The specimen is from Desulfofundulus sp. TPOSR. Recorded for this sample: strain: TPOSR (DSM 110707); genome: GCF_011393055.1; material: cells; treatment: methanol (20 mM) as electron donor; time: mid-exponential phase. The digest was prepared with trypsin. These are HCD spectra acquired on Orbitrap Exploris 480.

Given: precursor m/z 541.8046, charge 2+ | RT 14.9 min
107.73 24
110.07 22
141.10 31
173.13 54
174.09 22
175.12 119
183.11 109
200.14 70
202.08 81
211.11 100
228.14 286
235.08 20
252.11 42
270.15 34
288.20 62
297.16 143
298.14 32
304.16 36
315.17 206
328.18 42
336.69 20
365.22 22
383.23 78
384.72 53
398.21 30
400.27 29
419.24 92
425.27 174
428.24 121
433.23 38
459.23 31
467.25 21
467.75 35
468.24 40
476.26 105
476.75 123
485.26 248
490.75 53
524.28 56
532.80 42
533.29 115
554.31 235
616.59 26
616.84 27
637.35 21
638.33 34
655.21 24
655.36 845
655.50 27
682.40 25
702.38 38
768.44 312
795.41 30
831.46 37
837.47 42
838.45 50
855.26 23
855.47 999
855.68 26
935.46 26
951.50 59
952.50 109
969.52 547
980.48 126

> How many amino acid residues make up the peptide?
9 amino acid residues.

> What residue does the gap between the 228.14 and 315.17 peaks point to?
A difference of 87.03 is observed; it matches serine (S), residue mass 87.03.

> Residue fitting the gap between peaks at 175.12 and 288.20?
The match is leucine or isoleucine (L/I): gap 113.08, residue mass 113.08.

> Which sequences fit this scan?
INSLTEHLR
How sure: very high, 99%
Lower-ranked matches: none

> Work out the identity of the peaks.
855.47 = y7 | 655.36 = y5 | 969.52 = y8 | 768.44 = y6 | 228.14 = b2 | 485.26 = y8++ | 554.31 = y4 | 315.17 = b3 | 425.27 = y3 | 297.16 = b3-H2O | 476.75 = y8-NH3++ | 428.24 = y7++ | 175.12 = y1 | 533.29 = prec-NH3++ | 952.50 = y8-NH3 | 476.26 = y8-H2O++ | 211.11 = b2-NH3 | 419.24 = y7-H2O++ | 202.08 = internal NS | 200.14 = a2 | 288.20 = y2 | 951.50 = y8-H2O | 384.72 = y6++ | 838.45 = y7-NH3 | 532.80 = prec-H2O++ | 328.18 = y5++ | 837.47 = y7-H2O | 638.33 = y5-NH3 | 298.14 = b3-NH3 | 398.21 = b7++ | 110.07 = immonium H | 174.09 = internal NS-CO | 637.35 = y5-H2O

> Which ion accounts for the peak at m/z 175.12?
m/z 175.12 = y1; the last residue (R), charge 1+.

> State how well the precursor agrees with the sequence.
The deviation from the calculated m/z of 541.8013 is +6.1 ppm.